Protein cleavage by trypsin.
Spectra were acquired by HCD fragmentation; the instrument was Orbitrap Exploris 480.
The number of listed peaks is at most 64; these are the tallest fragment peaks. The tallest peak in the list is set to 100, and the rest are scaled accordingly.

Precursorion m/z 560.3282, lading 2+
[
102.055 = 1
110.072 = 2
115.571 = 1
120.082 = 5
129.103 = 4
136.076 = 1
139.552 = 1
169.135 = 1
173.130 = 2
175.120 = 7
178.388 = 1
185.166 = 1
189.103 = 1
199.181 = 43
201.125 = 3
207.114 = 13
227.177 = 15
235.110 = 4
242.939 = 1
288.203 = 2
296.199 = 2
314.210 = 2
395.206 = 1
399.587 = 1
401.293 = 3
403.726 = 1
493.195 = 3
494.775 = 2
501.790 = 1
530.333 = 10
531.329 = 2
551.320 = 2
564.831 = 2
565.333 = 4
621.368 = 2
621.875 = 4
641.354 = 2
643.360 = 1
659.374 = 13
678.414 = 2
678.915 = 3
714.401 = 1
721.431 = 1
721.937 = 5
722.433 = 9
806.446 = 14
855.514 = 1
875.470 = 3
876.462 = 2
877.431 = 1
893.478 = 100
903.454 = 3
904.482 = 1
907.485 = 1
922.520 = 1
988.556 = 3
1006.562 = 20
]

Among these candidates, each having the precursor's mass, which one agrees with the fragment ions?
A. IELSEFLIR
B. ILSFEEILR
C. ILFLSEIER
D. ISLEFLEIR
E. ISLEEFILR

It is B, ILSFEEILR. b and y ions matched to peaks: 4 for A, 11 for B, 4 for C, 8 for D and 8 for E.

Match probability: 0.99
Assignments:
893.478  y7
199.181  a2
1006.562  y8
227.177  b2
806.446  y6
659.374  y5
207.114  int(SF-CO)
530.333  y4
175.120  y1
120.082  F immonium
235.110  int(SF)
875.470  y7-H2O
493.195  int(SFEE)
988.556  y8-H2O
401.293  y3
201.125  int(LS)
314.210  b3
296.199  b3-H2O
173.130  int(LS-CO)
551.320  precursor-H2O 2+
494.775  y8-H2O 2+
288.203  y2
403.726  y6 2+
102.055  E immonium